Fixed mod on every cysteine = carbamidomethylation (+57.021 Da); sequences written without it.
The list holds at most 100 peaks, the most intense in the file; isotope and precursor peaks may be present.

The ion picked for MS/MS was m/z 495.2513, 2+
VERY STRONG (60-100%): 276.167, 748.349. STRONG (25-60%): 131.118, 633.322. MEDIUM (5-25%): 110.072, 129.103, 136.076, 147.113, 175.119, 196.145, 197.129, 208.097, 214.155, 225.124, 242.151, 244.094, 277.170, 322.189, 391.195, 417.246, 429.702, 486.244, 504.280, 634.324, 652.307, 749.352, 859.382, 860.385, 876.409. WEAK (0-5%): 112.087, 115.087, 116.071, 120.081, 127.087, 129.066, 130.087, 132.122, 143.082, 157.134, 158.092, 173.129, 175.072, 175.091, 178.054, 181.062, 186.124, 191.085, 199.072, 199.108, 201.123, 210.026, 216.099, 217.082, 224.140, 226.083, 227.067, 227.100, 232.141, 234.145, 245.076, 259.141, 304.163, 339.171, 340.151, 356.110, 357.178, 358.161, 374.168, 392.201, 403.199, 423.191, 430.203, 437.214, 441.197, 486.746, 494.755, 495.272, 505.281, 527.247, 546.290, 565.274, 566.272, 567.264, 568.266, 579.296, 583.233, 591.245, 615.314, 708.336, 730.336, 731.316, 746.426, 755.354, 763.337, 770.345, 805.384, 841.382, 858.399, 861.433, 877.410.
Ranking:
  QIDSEIER (prob. 0.99)
Mods: none | Elemental formula: C40H68N12O17 | Calculated mass: 988.4825 Da | Bonds covered: 7 of 7 | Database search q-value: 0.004 | Neutral mass: 988.488 Da | Order not fixed by the main ion series: none
Fragment annotation: 175.119 y1; 304.163 y2; 417.246 y3; 546.290 y4; 633.322 y5; 748.349 y6; 861.433 y7; 242.151 b2; 357.178 b3; 158.092 y1-NH3; 615.314 y5-H2O; 730.336 y6-H2O; 731.316 y6-NH3; 224.140 b2-H2O; 225.124 b2-NH3; 339.171 b3-H2O; 340.151 b3-NH3; 214.155 a2; 486.244 precursor-H2O++; 112.087 immonium R-NH3; 486.746 precursor-H2O++ isotope; 634.324 y5 isotope; 749.352 y6 isotope

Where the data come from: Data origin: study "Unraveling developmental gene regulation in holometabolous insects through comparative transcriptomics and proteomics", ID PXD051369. This sample is of Bombyx mori origin. Recorded for this sample: material: whole animal; time: pupa, day 3 post-pupation; stage: pupa. Peptides were generated by digestion with trypsin. Fragmentation: HCD; instrument: Orbitrap Exploris 480.